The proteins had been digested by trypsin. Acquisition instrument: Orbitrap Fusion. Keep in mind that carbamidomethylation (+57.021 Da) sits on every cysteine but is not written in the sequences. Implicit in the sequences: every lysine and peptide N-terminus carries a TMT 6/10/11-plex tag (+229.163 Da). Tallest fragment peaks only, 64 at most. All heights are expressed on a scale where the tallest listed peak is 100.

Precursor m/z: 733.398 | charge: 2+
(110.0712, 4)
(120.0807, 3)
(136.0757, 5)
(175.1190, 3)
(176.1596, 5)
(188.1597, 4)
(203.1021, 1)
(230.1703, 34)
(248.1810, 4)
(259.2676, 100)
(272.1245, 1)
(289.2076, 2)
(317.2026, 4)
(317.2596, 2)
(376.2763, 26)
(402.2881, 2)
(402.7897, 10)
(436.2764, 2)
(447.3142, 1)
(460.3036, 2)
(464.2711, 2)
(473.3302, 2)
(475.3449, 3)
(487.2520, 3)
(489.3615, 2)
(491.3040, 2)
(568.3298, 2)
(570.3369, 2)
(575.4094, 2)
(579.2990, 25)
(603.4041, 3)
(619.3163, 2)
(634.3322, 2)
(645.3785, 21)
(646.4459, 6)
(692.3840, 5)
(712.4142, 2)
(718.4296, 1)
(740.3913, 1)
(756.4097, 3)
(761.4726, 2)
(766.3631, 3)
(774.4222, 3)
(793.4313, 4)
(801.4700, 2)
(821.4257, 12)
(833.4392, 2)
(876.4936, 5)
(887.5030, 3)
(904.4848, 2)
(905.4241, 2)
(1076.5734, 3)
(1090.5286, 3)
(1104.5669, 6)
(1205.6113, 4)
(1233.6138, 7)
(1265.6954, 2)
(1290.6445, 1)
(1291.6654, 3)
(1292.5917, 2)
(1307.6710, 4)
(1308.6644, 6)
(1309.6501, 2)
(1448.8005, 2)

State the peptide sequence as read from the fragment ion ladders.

For precursor m/z 733.398 and charge 2+: neutral mass 1464.781 Da.

The y series goes from the C-terminus, and its starting value is water plus a proton (19.018):
y1 376.2763: +357.2585 = K(+229.16)
y2 491.3040: +115.0277 = D
y4 645.3785: +154.0745 = a gap that could be G + P
y5 774.4222: +129.0437 = E
y6 887.5030: +113.0808 = L/I
Last y -> MH+ (whole peptide): 578.29 = a gap that could be W + Y, after taking off the terminal +229.16

b-ion ladder, read starting at the N-terminus, from a single proton (1.007):
b1 317.2026: +316.1953 = S with the terminal +229.16
b2 464.2711: +147.0685 = F
b3 579.2990: +115.0279 = D
b4 692.3840: +113.0850 = L/I
b5 821.4257: +129.0417 = E
b ion 1090.5286: +269.1029 = an open gap
Last b -> MH+ - H2O (whole peptide): 357.25 = K(+229.16)

The steps fix SFDLE[154.0745]DK, where a mass stands for residues that they leave open. I and L are not distinguished.

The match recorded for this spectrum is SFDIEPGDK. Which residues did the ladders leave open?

The gap of 154.0745 is PG, calculated 154.074.
Total: 1464.787 Da calculated, 1464.781 Da from the precursor.

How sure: 99%
Peak labels:
tag ion 230.1703
y_1 376.2763
b_3 579.2990
y_4 645.3785
b_5 821.4257
b_4 692.3840
b_1 317.2026
a_5 793.4313
imm(F) 120.0807
b_8 1090.5286
y_5-H2O 756.4097
y_5 774.4222
y_6 887.5030
y_2 491.3040
b_2 464.2711
a_1 289.2076
a_2 436.2764